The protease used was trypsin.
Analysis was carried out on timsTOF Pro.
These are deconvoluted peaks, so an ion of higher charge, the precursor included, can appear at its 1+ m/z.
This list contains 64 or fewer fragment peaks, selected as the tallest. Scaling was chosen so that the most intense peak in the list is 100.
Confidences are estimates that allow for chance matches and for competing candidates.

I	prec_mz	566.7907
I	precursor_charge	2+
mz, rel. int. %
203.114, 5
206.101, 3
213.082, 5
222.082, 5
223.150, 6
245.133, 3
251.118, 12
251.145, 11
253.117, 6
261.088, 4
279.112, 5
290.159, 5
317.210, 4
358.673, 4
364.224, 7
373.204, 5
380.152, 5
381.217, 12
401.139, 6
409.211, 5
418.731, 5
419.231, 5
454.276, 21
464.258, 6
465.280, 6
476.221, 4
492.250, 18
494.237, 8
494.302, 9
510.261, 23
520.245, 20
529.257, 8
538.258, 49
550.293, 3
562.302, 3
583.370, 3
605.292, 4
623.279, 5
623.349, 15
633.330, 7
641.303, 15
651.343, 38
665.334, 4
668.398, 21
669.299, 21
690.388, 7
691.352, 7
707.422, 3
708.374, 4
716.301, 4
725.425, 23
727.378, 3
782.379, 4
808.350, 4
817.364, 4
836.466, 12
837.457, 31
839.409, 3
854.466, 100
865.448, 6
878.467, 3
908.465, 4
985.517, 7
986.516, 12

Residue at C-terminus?
Lysine, written K.

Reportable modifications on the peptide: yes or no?
No, none.

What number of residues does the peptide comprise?
10 residues.

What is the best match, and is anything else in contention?
* FMEGTLHLGK: firm

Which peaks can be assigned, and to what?
317.210 y(3) | 454.276 y(4) | 668.398 y(6) | 725.425 y(7) | 854.466 y(8) | 985.517 y(9) | 279.112 b(2) | 707.422 y(7)-H2O | 836.466 y(8)-H2O | 837.457 y(8)-NH3 | 418.731 y(8)-H2O^2 | 419.231 y(8)-NH3^2 | 251.118 a(2) | 465.280 TLHL internal

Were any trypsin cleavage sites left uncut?
Zero.

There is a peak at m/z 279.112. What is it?
m/z 279.112 is b(2): the first 2 residues (FM), charge 1+.